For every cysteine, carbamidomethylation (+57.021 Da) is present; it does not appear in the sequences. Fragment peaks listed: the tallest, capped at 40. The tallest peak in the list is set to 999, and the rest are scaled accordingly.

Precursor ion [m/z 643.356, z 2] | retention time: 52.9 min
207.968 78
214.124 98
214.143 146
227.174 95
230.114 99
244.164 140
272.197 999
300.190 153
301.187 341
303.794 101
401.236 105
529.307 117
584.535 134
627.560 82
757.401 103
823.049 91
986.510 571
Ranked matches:
#1 K(lac)VTQLDLDGPK (medium, 75%)
Observed mass: 1284.697 Da
Marked peaks: {"y2": 244.164, "y3": 301.187, "y9": 986.510, "b2": 300.190, "b3": 401.236, "b6": 757.401, "a2": 272.197, "internal TQ": 230.114}

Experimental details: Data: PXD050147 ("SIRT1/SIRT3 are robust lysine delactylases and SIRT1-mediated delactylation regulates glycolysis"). Taxon: Homo sapiens. The sample: strain: HepG2; material: cells; health: hepatoblastoma; genotype: SIRT1 knockout; extract: lysine lactylation peptide enrichment (pan anti-Kla). Proteins were subjected to digestion with trypsin. Mass spectrometer Q Exactive HF, fragmentation HCD.